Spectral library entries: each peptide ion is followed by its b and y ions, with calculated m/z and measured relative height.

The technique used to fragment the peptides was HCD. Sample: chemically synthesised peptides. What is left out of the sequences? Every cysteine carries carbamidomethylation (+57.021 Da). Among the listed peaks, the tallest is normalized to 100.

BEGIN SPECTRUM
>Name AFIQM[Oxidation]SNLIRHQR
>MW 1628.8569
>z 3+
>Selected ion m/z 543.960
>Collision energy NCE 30
Mass	Rel. Int.	Annotation
175.119	14	y1
219.113	39	b2
332.197	4	b3
468.778	3	y7 2+
512.294	21	y8 2+
585.812	51	y9 2+
649.841	100	y10 2+
706.383	77	y11 2+
779.917	4	y12 2+
END SPECTRUM

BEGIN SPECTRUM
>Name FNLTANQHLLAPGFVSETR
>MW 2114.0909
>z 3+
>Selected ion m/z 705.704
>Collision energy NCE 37
Mass	Rel. Int.	Annotation
175.119	11	y1
262.119	71	b2
276.167	29	y2
375.203	5	b3
405.209	3	y3
446.730	11	y8 2+
463.728	1	b8 2+
492.241	22	y4
520.270	1	b9 2+
591.310	17	y5
663.862	3	y12 2+
738.378	11	y6
789.389	2	b7
795.400	29	y7
870.955	3	y16 2+
892.452	100	y8
926.448	3	b8
927.497	3	y17 2+
963.489	48	y9
1076.573	48	y10
1152.616	2	b10
1189.658	28	y11
1223.653	1	b11
1326.716	11	y12
1454.775	1	y13
END SPECTRUM

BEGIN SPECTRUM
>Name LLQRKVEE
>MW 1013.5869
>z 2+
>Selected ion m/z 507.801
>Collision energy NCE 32
Mass	Rel. Int.	Annotation
148.060	17	y1
227.175	21	b2
277.103	11	y2
320.219	4	b5 2+
355.234	2	b3
369.753	34	b6 2+
376.171	2	y3
394.717	22	y6 2+
434.274	45	b7 2+
451.259	64	y7 2+
504.266	6	y4
511.335	8	b4
639.430	43	b5
660.367	20	y5
738.498	49	b6
788.426	100	y6
867.541	13	b7
901.510	41	y7
END SPECTRUM

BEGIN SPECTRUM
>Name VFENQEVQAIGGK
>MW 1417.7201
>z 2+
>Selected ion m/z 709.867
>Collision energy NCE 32
Mass	Rel. Int.	Annotation
147.113	9	y1
204.134	13	y2
247.144	57	b2
261.156	100	y3
374.240	33	y4
376.187	10	b3
445.277	37	y5
490.230	6	b4
522.278	2	y10 2+
573.336	36	y6
618.288	5	b5
660.333	2	y12 2+
672.404	40	y7
747.331	6	b6
801.446	41	y8
846.399	2	b7
929.505	17	y9
974.458	1	b8
1043.548	32	y10
1045.495	3	b9
1172.591	33	y11
1319.659	3	y12
END SPECTRUM

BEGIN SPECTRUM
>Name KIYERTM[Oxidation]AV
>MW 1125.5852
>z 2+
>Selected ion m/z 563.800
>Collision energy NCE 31
Mass	Rel. Int.	Annotation
118.086	2	y1
189.123	3	y2
242.186	10	b2
405.250	1	b3
437.206	1	y4
469.742	5	b7 2+
505.260	6	b8 2+
593.308	6	y5
690.393	2	b5
722.350	13	y6
885.413	100	y7
998.498	36	y8
END SPECTRUM

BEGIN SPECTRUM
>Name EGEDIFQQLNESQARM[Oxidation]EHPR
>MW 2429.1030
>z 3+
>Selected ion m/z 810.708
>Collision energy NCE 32
Mass	Rel. Int.	Annotation
187.071	6	b2
272.172	9	y2
316.114	8	b3
409.231	11	y3
431.141	24	b4
544.225	8	b5
564.272	8	y9 2+
628.794	8	y10 2+
685.815	19	y11 2+
742.357	22	y12 2+
806.386	31	y13 2+
870.416	46	y14 2+
912.447	100	y7
943.950	85	y15 2+
1058.005	6	y17 2+
END SPECTRUM

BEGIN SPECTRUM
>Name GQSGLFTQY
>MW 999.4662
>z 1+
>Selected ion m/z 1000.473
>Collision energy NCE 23
Mass	Rel. Int.	Annotation
186.087	1	b2
273.119	1	b3
310.140	15	y2
411.187	23	y3
443.225	19	b5
558.256	58	y4
590.293	74	b6
671.340	8	y5
691.341	66	b7
728.361	15	y6
815.393	49	y7
819.400	100	b8
END SPECTRUM

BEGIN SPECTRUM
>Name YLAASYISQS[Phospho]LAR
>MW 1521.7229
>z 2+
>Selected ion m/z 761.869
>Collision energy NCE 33
Mass	Rel. Int.	Annotation
175.119	33	y1
246.156	8	y2
277.155	100	b2
348.192	61	b3
359.240	16	y3
509.242	8	y8 2+
526.238	7	y4
741.329	46	y6
854.413	22	y7
1017.477	27	y8
1104.509	35	y9
1175.546	22	y10
1246.583	38	y11
END SPECTRUM

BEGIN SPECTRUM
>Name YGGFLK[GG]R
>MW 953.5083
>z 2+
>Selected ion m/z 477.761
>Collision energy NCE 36
Mass	Rel. Int.	Annotation
175.119	28	y1
221.092	21	b2
278.114	13	b3
339.208	4	y4 2+
367.719	2	y5 2+
417.257	22	y2
530.341	28	y3
677.409	20	y4
734.431	49	y5
791.452	100	y6
END SPECTRUM

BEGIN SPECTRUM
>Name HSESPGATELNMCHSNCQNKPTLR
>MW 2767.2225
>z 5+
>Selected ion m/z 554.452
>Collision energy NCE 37
Mass	Rel. Int.	Annotation
175.119	23	y1
225.098	31	b2
243.655	7	y4 2+
269.616	3	b5 2+
288.203	4	y2
298.127	2	b6 2+
354.141	11	b3
389.251	6	y3
441.173	50	b4
452.226	2	y11 3+
486.303	100	y4
508.769	5	y8 2+
549.250	6	y13 3+
565.790	3	y9 2+
587.264	5	y14 3+
595.247	44	b6
609.306	12	y10 2+
614.398	17	y5
624.959	4	y15 3+
666.284	15	b7
677.836	19	y11 2+
728.441	15	y6
757.851	15	y12 2+
823.371	11	y13 2+
856.500	6	y7
880.393	13	y14 2+
896.374	3	b9
936.935	6	y15 2+
1001.456	2	y16 2+
1016.531	6	y8
1130.573	7	y9
1217.606	11	y10
END SPECTRUM

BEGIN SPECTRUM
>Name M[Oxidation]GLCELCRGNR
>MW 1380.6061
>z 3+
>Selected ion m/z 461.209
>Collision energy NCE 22
Mass	Rel. Int.	Annotation
175.119	1	y1
205.064	9	b2
251.646	4	y4 2+
318.148	12	b3
331.661	8	y5 2+
346.183	2	y3
388.203	25	y6 2+
452.725	30	y7 2+
532.740	100	y8 2+
589.282	31	y9 2+
617.793	53	y10 2+
END SPECTRUM